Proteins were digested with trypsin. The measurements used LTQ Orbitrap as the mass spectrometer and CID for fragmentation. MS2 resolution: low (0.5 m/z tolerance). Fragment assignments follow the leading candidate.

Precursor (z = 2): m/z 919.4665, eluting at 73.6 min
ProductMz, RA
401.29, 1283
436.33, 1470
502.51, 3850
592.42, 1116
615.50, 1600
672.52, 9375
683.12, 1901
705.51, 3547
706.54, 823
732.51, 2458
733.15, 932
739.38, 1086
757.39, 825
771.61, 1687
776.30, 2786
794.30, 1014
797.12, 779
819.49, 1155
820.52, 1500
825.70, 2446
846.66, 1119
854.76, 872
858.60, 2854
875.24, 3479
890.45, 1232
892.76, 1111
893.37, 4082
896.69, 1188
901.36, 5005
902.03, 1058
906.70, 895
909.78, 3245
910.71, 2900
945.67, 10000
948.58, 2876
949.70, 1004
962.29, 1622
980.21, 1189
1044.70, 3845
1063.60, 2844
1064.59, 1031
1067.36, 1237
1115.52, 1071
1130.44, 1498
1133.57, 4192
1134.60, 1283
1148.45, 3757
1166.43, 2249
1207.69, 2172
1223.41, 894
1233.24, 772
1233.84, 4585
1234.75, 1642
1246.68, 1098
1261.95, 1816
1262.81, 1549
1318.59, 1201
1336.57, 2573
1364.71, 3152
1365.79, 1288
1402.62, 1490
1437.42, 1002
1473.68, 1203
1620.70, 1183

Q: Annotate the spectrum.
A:
- 436.33: y4
- 592.42: y6 +GV
- 705.51: y7 +L
- 820.52: y8 +D
- 948.58: y9 +K
- 1063.60: y10 +D
- 1233.84: y12 +GL
- 1364.71: y13 +M
- 683.12: y13²⁺
- 732.51: y14²⁺ +V
- 797.12: y15²⁺ +E
- 825.70: y16²⁺ +G
- 890.45: b9
- 1133.57: b11 +KD
- 1246.68: b12 +L
- 1402.62: b14 +GV
- 1473.68: b15 +A
- 1620.70: b16 +F
- 846.66: b17²⁺ +A
- 757.39: b8-H2O
- 1115.52: b11-H2O
- 706.54: y7 M+1
- 949.70: y9 M+1
- 1064.59: y10 M+1
- 1134.60: b11 M+1
- 1234.75: y12 M+1
- 1365.79: y13 M+1

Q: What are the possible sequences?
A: STGEVMGLDKDLGVAFAK
Chance of being right: 90%

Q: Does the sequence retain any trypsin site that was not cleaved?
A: The peptide has 1, after K10.

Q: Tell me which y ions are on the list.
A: y4, y6, y7, y8, y9, y10, y12, y13, y14, y15 and y16.

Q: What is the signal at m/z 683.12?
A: m/z 683.12 = y13²⁺; the last 13 residues (MGLDKDLGVAFAK), charge 2+.